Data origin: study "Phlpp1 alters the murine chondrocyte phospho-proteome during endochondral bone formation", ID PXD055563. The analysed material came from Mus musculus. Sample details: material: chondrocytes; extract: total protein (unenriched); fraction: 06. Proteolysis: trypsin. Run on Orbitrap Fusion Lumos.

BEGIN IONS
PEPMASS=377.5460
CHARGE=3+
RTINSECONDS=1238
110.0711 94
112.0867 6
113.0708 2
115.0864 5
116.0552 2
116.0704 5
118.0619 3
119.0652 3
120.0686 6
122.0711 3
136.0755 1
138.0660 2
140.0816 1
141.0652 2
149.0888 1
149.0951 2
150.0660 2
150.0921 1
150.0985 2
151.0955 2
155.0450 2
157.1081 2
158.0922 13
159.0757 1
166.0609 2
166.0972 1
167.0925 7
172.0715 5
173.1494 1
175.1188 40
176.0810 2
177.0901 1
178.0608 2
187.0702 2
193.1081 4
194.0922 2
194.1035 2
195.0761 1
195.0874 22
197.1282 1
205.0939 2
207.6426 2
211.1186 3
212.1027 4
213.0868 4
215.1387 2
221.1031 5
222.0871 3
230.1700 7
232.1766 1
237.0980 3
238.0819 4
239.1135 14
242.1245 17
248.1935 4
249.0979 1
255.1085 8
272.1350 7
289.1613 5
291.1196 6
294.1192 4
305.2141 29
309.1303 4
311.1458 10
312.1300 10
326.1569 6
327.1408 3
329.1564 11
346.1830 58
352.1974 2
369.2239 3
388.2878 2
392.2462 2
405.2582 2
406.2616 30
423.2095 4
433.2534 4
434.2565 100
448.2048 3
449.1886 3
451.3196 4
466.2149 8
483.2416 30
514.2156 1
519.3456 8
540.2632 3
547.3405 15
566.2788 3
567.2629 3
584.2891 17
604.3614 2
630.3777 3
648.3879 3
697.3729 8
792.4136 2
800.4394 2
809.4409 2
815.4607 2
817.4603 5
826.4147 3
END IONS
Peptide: (tmtpro)-EITHGNR
How sure: 99%
Modifications: a TMTpro tag on the N-terminus | Elemental formula: C41[13C]7H80N14[15N]2O15 | Calculated monoisotopic mass: 1129.6165 Da | Intensity explained: 74% | Bonds covered: 6 of 6 | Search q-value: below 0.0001 | Taxon: Mus musculus | Precursor neutral mass: 1129.616 Da
Peak identities:
- 175.1188: y1
- 289.1613: y2
- 346.1830: y3
- 483.2416: y4
- 242.1245: y4++
- 584.2891: y5
- 697.3729: y6
- 434.2565: b1
- 547.3405: b2
- 648.3879: b3
- 157.1081: y1-H2O
- 158.0922: y1-NH3
- 272.1350: y2-NH3
- 329.1564: y3-NH3
- 466.2149: y4-NH3
- 566.2788: y5-H2O
- 567.2629: y5-NH3
- 630.3777: b3-H2O
- 406.2616: a1
- 519.3456: a2
- 167.0925: internal-HG-CO
- 172.0715: internal-GN
- 195.0874: internal-HG
- 197.1282: internal-IT-H2O
- 211.1186: internal-TH-CO
- 215.1387: internal-IT
- 221.1031: internal-TH-H2O
- 239.1135: internal-TH
- 309.1303: internal-HGN
- 352.1974: internal-ITH
- 110.0711: imm H
- 112.0867: imm R-NH3
- 305.2141: whole tag